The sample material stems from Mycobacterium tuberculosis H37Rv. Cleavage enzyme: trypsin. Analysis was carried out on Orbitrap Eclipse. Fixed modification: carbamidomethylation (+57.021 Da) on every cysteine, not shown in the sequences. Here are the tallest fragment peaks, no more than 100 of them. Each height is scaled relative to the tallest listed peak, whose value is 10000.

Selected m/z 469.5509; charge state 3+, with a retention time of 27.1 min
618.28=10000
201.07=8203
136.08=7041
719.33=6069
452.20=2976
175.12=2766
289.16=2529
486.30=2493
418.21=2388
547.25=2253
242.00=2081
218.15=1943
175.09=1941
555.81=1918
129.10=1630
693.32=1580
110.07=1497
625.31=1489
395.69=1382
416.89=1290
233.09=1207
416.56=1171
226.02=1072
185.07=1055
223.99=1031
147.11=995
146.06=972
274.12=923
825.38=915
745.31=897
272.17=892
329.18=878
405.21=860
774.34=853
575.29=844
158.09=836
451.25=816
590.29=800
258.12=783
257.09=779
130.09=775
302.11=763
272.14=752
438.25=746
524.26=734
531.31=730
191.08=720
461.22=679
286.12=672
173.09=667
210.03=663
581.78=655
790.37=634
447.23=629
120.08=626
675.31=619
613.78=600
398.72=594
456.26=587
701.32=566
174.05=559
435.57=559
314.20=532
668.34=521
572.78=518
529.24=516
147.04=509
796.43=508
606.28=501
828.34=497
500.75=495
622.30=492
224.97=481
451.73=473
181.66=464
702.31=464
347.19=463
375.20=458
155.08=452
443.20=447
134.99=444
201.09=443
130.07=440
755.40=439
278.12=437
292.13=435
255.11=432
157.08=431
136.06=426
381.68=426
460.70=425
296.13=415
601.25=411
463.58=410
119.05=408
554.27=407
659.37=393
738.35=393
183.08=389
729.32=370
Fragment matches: 147.11 = y1 +K, 218.15 = y2 +A, 347.19 = y3 +E, 531.31 = y5 +AI, 659.37 = y6 +Q, 796.43 = y7 +H, 398.72 = y7 2+, 500.75 = y9 2+ +GM(+15.99), 278.12 = b2 +YN, 129.10 = y1-H2O, 130.09 = y1-NH3, 329.18 = y3-H2O, 613.78 = y11-NH3 2+, 110.07 = Imm-H, 136.08 = Imm-Y
ID: YNEGM(+15.99)HQAIEAK (99%)
Chemical formula: C59H91N17O21S
Precursor mass error: +0.9 ppm
Share of listed intensity explained: 17%
Backbone bonds with an ion: 8 of 11
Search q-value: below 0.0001
From protein: Protein translocase subunit SecA 1 (secA1, P9WGP5)
Position in protein: 330-341
Measured neutral mass: 1405.631 Da